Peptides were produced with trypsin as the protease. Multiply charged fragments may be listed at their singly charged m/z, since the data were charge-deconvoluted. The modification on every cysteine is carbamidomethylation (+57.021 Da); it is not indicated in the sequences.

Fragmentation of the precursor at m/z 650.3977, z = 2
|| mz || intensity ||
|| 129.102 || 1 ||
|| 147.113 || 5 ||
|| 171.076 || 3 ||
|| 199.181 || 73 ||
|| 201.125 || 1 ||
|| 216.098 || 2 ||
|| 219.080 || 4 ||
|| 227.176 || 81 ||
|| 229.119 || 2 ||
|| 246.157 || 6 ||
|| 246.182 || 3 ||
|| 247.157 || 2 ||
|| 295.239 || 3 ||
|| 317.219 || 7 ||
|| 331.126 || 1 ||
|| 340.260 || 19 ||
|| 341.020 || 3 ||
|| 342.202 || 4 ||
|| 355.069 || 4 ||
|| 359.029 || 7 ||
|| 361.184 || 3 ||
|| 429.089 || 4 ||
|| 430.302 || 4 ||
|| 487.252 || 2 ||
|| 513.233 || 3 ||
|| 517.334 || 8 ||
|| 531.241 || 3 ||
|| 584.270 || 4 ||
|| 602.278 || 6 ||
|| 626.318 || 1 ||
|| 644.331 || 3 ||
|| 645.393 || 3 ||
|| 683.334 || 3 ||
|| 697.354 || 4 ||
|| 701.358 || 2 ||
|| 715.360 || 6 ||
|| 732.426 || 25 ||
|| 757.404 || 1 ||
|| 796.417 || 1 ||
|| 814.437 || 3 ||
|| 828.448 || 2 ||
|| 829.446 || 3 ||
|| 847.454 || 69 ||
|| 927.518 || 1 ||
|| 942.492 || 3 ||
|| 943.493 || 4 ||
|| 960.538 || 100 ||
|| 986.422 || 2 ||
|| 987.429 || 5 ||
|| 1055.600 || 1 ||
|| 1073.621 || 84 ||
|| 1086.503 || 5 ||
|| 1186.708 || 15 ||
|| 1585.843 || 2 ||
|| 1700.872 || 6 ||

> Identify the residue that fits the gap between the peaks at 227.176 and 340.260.
A residue mass of 113.084, that of leucine or isoleucine (L/I), matches the observed gap of 113.084.

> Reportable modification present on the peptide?
The answer is no.

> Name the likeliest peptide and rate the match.
#1 ILILDSQSLAVK (0.99)

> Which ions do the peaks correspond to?
y1 = 147.113; y2 = 246.182; y3 = 317.219; y4 = 430.302; y5 = 517.334; y6 = 645.393; y7 = 732.426; y8 = 847.454; y9 = 960.538; y10 = 1073.621; y11 = 1186.708; b2 = 227.176; b3 = 340.260; y1-H2O = 129.102; y8-H2O = 829.446; a2 = 199.181; SL internal = 201.125; SQ internal = 216.098; LD internal = 229.119; DSQ internal = 331.126; ILD internal = 342.202

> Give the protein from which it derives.
Retinoblastoma-binding protein 5 homolog isoform X1 (LOC113497260, A0A7E5VW76, Trichoplusia ni), residues 174 to 185.

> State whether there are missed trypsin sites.
None were missed.

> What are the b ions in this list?
b2 and b3.

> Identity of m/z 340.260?
That peak, m/z 340.260, is b3: the first 3 residues (ILI), charge 1+.